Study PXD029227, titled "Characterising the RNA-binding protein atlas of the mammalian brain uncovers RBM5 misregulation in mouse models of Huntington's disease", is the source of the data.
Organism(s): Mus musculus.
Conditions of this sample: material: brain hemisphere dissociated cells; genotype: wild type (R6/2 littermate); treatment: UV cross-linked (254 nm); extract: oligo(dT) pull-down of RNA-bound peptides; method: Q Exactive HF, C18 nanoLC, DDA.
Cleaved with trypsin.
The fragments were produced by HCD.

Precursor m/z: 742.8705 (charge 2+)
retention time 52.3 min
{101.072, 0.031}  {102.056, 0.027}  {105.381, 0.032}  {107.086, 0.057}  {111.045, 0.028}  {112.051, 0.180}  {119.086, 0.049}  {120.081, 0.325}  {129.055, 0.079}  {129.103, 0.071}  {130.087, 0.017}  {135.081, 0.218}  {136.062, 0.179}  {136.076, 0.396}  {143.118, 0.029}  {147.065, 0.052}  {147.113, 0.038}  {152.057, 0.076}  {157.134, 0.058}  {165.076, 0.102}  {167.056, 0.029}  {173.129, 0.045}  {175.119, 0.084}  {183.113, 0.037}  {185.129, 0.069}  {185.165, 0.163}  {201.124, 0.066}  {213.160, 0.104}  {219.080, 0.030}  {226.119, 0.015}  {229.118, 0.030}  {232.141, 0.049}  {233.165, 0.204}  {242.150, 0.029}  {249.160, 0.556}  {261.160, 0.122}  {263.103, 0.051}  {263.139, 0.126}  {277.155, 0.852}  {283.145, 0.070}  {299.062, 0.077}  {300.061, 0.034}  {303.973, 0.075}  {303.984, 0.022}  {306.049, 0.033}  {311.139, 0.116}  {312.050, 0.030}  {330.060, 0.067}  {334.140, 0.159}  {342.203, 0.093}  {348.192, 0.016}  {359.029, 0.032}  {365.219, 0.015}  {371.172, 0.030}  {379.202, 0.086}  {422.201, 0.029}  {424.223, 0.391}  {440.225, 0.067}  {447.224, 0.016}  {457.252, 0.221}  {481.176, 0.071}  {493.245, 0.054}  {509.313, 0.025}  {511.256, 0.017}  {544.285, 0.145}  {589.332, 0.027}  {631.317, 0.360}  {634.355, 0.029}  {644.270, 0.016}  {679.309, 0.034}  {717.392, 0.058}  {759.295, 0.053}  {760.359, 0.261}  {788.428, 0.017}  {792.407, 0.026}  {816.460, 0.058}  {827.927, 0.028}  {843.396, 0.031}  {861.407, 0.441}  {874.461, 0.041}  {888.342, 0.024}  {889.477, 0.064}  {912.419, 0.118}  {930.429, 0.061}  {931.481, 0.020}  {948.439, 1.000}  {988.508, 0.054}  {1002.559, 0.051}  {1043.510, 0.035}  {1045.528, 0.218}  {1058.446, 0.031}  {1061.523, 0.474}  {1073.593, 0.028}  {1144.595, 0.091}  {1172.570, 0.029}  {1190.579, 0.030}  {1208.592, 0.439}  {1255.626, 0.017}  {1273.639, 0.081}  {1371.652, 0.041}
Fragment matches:
101.072: imm Q
102.056: imm E
120.081: imm F
136.076: imm Y
173.129: int LS-CO
175.119: y1+
183.113: int LS-H2O
201.124: int LS
226.119: int PQ
232.141: y2+
233.165: int FL-CO
249.160: a2+
261.160: int FL
277.155: b2+
283.145: int YF-CO
311.139: int YF
348.192: int FLS
422.201: y8-H2O++
424.223: b3+
440.225: y4-NH3+
457.252: y4+
511.256: int YFLS
544.285: y5+
631.317: y6+
760.359: y7+
843.396: y8-H2O+
861.407: y8+
930.429: y9-H2O+
948.439: y9+
1043.510: y10-H2O+
1061.523: y10+
1190.579: y11-H2O+
1208.592: y11+
1371.652: y12+
Best candidate: IYFLSTESSPQGR - 99%
Elemental formula: C66H101N17O22 | Calculated monoisotopic mass: 1483.7307 Da | Mass error: -2.9 ppm | Bonds covered: 11 of 12 | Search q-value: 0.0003 | Taxon: Mus musculus | Residues whose order the peaks leave open: P10-Q11